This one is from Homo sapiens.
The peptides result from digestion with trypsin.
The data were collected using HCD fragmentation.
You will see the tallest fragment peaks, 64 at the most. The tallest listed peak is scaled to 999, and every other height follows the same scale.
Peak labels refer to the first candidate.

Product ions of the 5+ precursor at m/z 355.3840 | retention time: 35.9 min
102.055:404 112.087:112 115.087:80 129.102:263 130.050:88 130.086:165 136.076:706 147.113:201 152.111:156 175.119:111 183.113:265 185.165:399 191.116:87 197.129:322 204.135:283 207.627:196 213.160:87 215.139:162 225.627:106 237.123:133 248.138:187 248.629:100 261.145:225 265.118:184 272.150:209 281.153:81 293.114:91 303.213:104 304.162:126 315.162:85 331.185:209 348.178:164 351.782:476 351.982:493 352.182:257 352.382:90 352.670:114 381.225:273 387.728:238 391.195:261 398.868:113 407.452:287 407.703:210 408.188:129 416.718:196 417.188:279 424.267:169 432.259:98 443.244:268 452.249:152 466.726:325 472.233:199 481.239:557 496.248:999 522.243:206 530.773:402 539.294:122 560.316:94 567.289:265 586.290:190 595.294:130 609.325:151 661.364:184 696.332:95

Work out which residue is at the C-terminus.
Lysine [K].

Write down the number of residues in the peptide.
Residues: 14.

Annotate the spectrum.
147.11 y(1)+
303.21 y(2)+
152.11 y(2)++
432.26 y(3)+
281.15 y(4)++
416.72 y(6)++
481.24 y(7)++
530.77 y(8)++
595.29 y(9)++
129.10 y(1)-H2O+
130.09 y(1)-NH3+
207.63 y(3)-H2O++
272.15 y(4)-H2O++
472.23 y(7)-H2O++
586.29 y(9)-H2O++
381.23 b(3)-NH3+
191.12 b(3)-NH3++
496.25 b(4)-NH3+
248.14 b(4)-H2O++
248.63 b(4)-NH3++
567.29 b(5)-NH3+
696.33 b(6)-NH3+
348.18 b(6)-H2O++
351.78 precursor-H2O^5
351.98 precursor-NH3^5
102.06 immonium E
112.09 immonium R-NH3
352.18 precursor-NH3^5 13C
352.38 precursor-NH3^5 13C2

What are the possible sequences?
{"QLRDAEVERDEERK": "secure, 99%"}

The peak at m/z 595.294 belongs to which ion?
m/z 595.294 = y(9)++; the last 9 residues (EVERDEERK), charge 2+.

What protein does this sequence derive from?
Myosin-14 (MYH14, Q7Z406), residues 1614 to 1627.

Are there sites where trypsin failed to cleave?
Number missed: 3, directly after R3, R9 and R13.

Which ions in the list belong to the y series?
y1, y2, y3, y4, y6, y7, y8 and y9.